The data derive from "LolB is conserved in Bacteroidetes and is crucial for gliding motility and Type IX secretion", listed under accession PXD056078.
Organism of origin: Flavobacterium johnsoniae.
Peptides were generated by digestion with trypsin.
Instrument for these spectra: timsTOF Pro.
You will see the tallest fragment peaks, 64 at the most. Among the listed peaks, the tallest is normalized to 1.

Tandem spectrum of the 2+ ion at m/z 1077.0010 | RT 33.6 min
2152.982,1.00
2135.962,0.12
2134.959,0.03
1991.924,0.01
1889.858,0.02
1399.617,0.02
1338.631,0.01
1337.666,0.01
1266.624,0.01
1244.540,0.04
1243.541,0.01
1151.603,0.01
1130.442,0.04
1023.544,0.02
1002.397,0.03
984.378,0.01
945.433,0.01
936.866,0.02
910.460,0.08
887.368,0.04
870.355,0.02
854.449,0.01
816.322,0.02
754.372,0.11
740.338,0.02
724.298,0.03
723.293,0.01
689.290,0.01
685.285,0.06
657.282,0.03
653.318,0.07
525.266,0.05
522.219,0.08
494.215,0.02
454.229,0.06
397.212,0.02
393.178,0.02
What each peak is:
397.212: y3
454.229: y4
525.266: y5
653.318: y6
754.372: y7
910.460: y9
1023.544: y10
1151.603: y11
1266.624: y12
1337.666: y13
393.178: b3
522.219: b4
685.285: b5
816.322: b6
887.368: b7
1002.397: b8
1130.442: b9
1243.541: b10
1399.617: b12
984.378: b8-H2O
2152.982: parent
Rank 1: YTQEYMADQLGVTQAGYSK
Probability correct: 99%
Could also be: -
PTMs: none
Chemical formula: C94H141N23O33S
Backbone bonds with an ion: 13 of 18
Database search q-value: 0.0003
Precursor neutral mass: 2151.987 Da
Residues the ladder does not order: Y1-Q3, G11-V12, Y17-K19